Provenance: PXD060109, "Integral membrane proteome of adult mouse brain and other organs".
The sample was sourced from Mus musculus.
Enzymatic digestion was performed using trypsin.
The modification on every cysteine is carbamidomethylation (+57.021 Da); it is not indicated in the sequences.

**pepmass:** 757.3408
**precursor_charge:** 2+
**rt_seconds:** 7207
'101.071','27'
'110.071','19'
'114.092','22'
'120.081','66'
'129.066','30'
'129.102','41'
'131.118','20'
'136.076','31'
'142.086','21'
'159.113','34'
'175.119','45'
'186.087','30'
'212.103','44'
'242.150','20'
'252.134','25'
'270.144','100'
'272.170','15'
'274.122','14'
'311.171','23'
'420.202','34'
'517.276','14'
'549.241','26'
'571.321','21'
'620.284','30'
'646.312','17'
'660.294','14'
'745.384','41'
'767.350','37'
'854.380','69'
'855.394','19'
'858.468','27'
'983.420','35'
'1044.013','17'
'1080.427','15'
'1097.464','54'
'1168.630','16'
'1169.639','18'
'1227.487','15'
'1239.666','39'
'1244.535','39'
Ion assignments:
* 175.119 = y1
* 420.202 = y3
* 549.241 = y4
* 620.284 = y5
* 767.350 = y6
* 854.380 = y7
* 983.420 = y8
* 1097.464 = y9
* 1244.535 = y10
* 142.086 = b1
* 270.144 = b2
* 660.294 = b5
* 252.134 = b2-H2O
* 114.092 = a1
* 242.150 = a2
* 101.071 = Imm-Q
* 120.081 = Imm-F
Peptide matches:
#1 [Formyl]-IQFNESFAEMNR | 0.85
#2 anything else | 0.15
Chemical formula: C65H96N18O22S | Calculated mass: 1512.6667 Da | Intensity explained: 54% | Backbone bonds with an ion: 10 of 11 | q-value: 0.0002 | Measured neutral mass: 1512.667 Da | Order not shown by the fragments: M10-N11